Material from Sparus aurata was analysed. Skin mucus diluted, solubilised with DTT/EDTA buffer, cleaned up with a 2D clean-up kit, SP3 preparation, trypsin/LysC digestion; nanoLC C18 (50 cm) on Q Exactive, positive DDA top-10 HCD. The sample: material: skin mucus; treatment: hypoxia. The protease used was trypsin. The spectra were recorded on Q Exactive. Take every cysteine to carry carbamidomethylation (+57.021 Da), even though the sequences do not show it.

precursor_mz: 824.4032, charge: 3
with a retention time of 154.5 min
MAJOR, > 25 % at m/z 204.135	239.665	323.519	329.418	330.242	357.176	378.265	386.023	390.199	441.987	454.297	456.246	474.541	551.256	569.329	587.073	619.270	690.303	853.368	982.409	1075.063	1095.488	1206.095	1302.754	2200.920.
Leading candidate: LDQVITTMVDIFLEYANDGEGK
Estimated confidence: 0.90
Lower-ranked matches: none found
Matched intensity: 46%
Species: Sparus aurata
Residues the ladder does not order: L1-Q3, T6-F12, N17-D18, G19-E20, G21-K22
Fragment ions: 853.368 y8, 982.409 y9, 390.199 y4, 619.270 y6, 357.176 b3, 204.135 y2, 456.246 b4, 1095.488 y10, 569.329 b5, 690.303 y7